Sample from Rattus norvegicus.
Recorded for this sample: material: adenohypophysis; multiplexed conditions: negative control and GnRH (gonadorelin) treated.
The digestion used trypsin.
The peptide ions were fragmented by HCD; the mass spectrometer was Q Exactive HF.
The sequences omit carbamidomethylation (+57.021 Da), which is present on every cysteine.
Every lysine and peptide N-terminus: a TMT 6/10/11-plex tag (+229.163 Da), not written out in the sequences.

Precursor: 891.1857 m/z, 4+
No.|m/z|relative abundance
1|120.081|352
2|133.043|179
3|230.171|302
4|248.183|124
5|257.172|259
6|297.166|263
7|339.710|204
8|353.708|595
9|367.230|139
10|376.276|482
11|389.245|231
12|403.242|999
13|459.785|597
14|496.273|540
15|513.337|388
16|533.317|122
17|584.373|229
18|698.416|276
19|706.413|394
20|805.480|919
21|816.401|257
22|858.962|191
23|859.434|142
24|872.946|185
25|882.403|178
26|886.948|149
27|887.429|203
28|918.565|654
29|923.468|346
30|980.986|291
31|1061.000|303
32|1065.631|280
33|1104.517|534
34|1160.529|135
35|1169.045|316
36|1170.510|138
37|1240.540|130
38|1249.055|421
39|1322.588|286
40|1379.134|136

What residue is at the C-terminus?
Lysine (K).

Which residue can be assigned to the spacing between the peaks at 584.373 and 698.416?
Spacing 114.043 -> asparagine (N), residue mass 114.043.

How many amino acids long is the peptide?
25 residues long.

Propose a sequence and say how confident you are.
HEPLVLFCESCDTLTCRDCQLNAHK
Chance of being right: 99%

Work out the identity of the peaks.
immonium F 120.081, immonium C(cam) 133.043, intact tag 230.171, y2 2+ 257.172, b3 2+ 297.166, b4 2+ 353.708, b1 367.230, y1 376.276, b5 2+ 403.242, b6 2+ 459.785, b2 496.273, y2 513.337, b7 2+ 533.317, y3 584.373, y4 698.416, b4 706.413, b5 805.480, y11 2+ 816.401, y12 2+ 872.946, b6 918.565, y13 2+ 923.468, y14 2+ 980.986, y15 2+ 1061.000, b7 1065.631, y16 2+ 1104.517, y17-NH3 2+ 1160.529, y17 2+ 1169.045, y18-NH3 2+ 1240.540, y18 2+ 1249.055, y19 2+ 1322.588, y20 2+ 1379.134

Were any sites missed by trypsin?
1, after R17.

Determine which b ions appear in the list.
b1, b2, b3, b4, b5, b6 and b7.

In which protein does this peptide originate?
Transcription intermediary factor 1-beta (Trim28, O08629), residues 216 to 240; number of other genes with the same peptide: 1.

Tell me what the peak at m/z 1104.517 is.
What appears at m/z 1104.517 is y16 2+, namely the last 16 residues (SCDTLTCRDCQLNAHK), charge 2+.